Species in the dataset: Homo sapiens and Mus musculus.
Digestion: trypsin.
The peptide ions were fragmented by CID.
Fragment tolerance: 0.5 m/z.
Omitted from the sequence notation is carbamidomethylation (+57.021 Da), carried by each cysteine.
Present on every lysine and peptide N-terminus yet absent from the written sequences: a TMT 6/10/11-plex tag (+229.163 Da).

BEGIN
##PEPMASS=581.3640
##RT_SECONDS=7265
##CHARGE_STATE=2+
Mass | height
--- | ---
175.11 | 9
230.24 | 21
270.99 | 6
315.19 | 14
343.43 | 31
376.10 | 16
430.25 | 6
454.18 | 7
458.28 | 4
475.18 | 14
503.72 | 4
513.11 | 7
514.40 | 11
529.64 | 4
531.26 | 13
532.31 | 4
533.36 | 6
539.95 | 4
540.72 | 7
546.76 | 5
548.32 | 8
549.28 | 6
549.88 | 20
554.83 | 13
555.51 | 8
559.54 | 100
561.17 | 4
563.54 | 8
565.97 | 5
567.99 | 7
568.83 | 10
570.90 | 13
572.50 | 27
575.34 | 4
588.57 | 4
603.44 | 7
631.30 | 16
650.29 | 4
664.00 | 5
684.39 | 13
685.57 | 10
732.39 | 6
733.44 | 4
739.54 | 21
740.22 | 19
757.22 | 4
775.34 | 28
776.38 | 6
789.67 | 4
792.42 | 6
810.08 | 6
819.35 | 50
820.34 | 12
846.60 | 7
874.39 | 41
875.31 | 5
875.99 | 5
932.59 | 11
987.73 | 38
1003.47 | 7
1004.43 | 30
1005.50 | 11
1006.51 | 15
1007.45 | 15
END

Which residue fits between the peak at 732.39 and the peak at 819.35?
Spacing 86.96 -> serine (S), residue mass 87.03.

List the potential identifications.
LSTPFVIR (prob. 0.99)

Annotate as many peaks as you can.
y1 at 175.11; a1 at 315.19; b2 at 430.25; b3 at 531.26; b3+i at 532.31; precursor-H2O^2 at 572.50; y5 at 631.30; y6 at 732.39; b5 at 775.34; b5+i at 776.38; y7 at 819.35; y7+i at 820.34; b6 at 874.39; b6+i at 875.31

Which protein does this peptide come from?
Guanylate cyclase soluble subunit alpha-2 (GUCY1A2, P33402, Homo sapiens), residues 382 to 389 (not unique: other genes encoding it, 1).

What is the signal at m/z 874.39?
mz=874.39; ion=b6; description=the first 6 residues (LSTPFV), charge 1+

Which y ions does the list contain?
y1, y5, y6 and y7.

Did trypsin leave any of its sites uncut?
Missed sites: 0.